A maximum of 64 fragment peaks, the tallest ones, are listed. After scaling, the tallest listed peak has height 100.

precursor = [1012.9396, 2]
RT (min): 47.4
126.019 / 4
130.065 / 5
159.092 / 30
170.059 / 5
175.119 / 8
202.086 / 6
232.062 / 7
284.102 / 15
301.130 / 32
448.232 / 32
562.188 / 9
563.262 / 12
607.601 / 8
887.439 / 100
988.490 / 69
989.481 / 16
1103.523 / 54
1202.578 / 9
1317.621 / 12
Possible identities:
  WNYDQ(deam)DVDTPNLDAMAR | likely, 65%
  WNYDQDVDTPNLDAMAR at M+1 | unlikely, 35%
A deamidated peptide is hard to tell from a heavier isotope of the unmodified one.
Protein: Ectonucleotide pyrophosphatase/phosphodiesterase family member 7 (ENPP7, Q6UWV6)
Measured neutral mass: 2023.865 Da
Matched peaks, assuming the first: 175.119 -> y1+; 448.232 -> y4+; 563.262 -> y5+; 887.439 -> y8+; 988.490 -> y9+; 1103.523 -> y10+; 1202.578 -> y11+; 1317.621 -> y12+; 301.130 -> b2+; 284.102 -> b2-NH3+; 562.188 -> b4-NH3+; 159.092 -> imm(W)

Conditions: Organism of origin: Homo sapiens. Enzymatic digestion was performed using trypsin. MS2 fragmentation method: HCD.